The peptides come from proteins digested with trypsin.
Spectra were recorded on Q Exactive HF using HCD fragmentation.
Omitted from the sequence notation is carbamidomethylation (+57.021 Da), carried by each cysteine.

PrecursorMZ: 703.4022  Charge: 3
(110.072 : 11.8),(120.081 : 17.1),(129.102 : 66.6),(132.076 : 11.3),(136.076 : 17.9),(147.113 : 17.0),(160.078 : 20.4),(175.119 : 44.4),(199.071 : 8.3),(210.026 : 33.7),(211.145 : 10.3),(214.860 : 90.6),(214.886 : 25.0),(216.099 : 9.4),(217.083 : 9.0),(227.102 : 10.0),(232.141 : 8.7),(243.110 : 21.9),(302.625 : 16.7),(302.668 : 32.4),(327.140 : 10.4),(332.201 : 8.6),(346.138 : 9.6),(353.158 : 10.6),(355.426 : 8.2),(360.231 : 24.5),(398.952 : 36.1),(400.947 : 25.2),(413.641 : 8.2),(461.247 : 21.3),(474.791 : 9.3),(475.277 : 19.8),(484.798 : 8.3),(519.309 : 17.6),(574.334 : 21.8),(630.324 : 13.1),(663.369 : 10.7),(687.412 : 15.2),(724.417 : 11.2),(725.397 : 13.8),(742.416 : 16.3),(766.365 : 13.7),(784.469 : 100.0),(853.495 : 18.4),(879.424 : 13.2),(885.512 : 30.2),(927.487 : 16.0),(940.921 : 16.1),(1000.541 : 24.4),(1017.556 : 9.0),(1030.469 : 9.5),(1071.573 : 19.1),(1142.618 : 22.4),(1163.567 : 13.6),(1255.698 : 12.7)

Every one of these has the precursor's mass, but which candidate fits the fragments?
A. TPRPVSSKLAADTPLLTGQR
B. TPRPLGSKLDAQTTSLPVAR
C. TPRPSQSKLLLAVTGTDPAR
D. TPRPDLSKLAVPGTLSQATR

Final answer: A, TPRPVSSKLAADTPLLTGQR. Per candidate, the matched b and y ions number 13 for A, 1 for B, 2 for C and 1 for D.

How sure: confident
Interpreted peaks: y1 at 175.119, y4 at 461.247, b9-H2O++ at 474.791, b9-NH3++ at 475.277, b10++ at 519.309, y5 at 574.334, y6 at 687.412, b7 at 725.397, y7 at 784.469, b8 at 853.495, y8 at 885.512, y9 at 1000.541, y10 at 1071.573, y11 at 1142.618, y12 at 1255.698